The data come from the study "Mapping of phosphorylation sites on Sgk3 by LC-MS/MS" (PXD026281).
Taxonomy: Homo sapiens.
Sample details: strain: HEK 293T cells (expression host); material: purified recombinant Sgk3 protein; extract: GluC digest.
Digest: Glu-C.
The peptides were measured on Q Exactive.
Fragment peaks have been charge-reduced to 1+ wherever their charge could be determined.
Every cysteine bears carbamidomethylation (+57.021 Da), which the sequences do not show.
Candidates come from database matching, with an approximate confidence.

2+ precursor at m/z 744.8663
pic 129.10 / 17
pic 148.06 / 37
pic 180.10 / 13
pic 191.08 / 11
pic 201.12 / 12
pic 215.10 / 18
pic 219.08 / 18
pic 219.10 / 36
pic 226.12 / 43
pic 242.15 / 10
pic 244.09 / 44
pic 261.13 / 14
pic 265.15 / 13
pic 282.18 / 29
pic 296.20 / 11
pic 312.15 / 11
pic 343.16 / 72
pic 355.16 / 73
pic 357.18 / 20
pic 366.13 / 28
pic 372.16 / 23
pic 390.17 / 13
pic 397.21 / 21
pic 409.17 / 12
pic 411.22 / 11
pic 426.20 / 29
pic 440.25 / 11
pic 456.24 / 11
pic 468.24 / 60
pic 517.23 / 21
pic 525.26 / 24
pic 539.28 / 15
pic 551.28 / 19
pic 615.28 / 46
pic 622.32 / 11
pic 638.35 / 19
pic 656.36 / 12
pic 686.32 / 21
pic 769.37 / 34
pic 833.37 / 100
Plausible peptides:
1. VDQLSLPQELM[Oxidation]AE (high)
Mods: oxidation on M11
Formula: C63H105N15O24S
Mass error: +0.2 ppm
Share of listed intensity explained: 62%
Cleavages seen: 7 of 12
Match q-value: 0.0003
Source protein: Host cell factor 1 (HCFC1, P51610)
Residues: 1582-1594
Organism: Homo sapiens
Measured neutral mass: 1487.718 Da
Residues whose order the peaks leave open: V1-D2, S5-L6, P7-L10
Annotated peaks: y7 833.37, int(PQE) 355.16, b3 343.16, int(LPQE) 468.24, int(PQELM[Oxidation]) 615.28, y1 148.06, y2 219.10, y7-CH4SO 769.37, y3 366.13, b5-H2O 525.26, int(ELM[Oxidation]-H2O) 372.16, int(PQELM[Oxidation]A) 686.32, int(DQL) 357.18, b6-H2O 638.35, b2 215.10, int(ELM[Oxidation]) 390.17, b6 656.36, b4 456.24